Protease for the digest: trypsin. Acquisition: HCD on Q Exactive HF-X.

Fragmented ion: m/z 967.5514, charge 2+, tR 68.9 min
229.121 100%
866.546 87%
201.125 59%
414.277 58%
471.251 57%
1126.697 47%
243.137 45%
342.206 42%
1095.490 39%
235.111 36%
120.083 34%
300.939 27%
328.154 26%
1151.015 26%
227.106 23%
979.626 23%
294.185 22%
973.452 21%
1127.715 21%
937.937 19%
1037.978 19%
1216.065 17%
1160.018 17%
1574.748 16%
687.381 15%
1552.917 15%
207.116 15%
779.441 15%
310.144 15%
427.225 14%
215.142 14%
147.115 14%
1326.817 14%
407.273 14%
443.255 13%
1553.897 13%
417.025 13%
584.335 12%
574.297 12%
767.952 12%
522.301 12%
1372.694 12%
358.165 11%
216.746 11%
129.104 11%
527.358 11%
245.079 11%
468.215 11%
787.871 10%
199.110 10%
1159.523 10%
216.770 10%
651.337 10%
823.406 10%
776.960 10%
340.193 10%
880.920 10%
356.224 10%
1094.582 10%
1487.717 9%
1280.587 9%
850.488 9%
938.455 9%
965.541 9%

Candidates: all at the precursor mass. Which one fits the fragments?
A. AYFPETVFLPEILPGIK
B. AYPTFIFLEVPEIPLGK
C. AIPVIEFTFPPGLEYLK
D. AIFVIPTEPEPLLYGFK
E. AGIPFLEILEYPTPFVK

Candidate A. Totals of matched b and y ions: 11 for A, 5 for B, 1 for C, 2 for D and 1 for E.

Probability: 99%
Interpreted peaks:
120.08 → immonium F
129.10 → y1-H2O
147.12 → y1
207.12 → a2
235.11 → b2
310.14 → internal PET-H2O
328.15 → internal PET
356.22 → internal EIL
414.28 → y4
427.23 → internal PETV
527.36 → y5
574.30 → internal PETVF
687.38 → internal PETVFL
767.95 → y14-H2O²⁺
776.96 → y14²⁺
850.49 → y15²⁺
866.55 → y8
979.63 → y9
1126.70 → y10
1326.82 → y12
1552.92 → y14